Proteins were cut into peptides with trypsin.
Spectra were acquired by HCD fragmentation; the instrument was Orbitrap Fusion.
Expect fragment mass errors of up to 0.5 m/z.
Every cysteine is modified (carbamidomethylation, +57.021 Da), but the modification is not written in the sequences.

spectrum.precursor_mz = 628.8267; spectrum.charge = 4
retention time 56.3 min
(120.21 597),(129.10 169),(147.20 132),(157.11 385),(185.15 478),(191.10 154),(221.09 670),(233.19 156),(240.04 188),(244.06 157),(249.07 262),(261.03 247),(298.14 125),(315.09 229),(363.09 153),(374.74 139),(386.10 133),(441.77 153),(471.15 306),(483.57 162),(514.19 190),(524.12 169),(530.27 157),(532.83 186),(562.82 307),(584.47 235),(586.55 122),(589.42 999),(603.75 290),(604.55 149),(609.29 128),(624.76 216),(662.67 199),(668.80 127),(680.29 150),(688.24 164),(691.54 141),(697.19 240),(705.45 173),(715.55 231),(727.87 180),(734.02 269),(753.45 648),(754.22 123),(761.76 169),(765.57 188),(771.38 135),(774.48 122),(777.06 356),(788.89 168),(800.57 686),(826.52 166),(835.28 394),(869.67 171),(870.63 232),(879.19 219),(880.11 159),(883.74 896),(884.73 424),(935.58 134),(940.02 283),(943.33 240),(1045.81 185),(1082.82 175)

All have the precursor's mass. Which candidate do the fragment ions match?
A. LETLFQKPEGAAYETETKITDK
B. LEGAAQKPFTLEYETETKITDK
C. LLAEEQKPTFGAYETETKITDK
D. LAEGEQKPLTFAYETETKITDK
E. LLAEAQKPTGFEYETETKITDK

LAEGEQKPLTFAYETETKITDK, choice D. Looking at matched b and y ions, we get 8 for A, 9 for B, 8 for C, 14 for D and 11 for E.

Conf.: 99%
Labelled peaks: y21+++ (800.57); immonium F (120.21); b2 (185.15); a2 (157.11); y20+++ (777.06); y19+++ (734.02); y16++ (943.33); y15++ (879.19); y9++ (532.83); y6 (705.45); y1-H2O (129.10); y2-H2O (244.06); y3 (363.09); y8 (935.58); y1 (147.20); y15+++ or y5-H2O (586.55)